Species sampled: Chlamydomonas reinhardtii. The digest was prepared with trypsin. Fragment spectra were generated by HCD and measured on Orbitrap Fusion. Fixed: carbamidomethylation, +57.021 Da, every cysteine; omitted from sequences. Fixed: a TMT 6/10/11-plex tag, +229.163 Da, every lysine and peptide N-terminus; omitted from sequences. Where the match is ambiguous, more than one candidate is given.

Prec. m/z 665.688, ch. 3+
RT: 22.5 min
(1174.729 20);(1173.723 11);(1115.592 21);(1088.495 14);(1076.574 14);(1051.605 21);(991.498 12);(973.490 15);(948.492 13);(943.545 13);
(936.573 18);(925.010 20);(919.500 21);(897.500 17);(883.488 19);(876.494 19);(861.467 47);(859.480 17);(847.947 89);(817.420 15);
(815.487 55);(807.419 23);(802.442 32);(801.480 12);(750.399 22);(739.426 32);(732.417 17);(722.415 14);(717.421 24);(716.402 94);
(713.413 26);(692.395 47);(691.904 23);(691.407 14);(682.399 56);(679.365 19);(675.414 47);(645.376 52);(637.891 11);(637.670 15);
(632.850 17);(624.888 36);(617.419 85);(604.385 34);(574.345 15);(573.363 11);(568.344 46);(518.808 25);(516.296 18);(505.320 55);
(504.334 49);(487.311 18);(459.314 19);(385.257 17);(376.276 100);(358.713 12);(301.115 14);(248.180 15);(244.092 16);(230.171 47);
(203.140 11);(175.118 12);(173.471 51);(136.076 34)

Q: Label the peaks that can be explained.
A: {"376.276": "y1", "505.320": "y2", "604.385": "y3", "919.500": "y6", "675.414": "b5", "732.417": "b6", "861.467": "b7", "948.492": "b8", "1076.574": "b9", "487.311": "y2-H2O", "230.171": "tag ion"}

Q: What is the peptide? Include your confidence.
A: GLFGAGESQDEAVEK
Match probability: 99%

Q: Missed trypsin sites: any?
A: Count: 0.

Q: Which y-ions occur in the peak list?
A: y1, y2, y3 and y6.

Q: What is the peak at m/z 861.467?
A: The m/z 861.467 peak is b7, meaning the first 7 residues (GLFGAGE), charge 1+.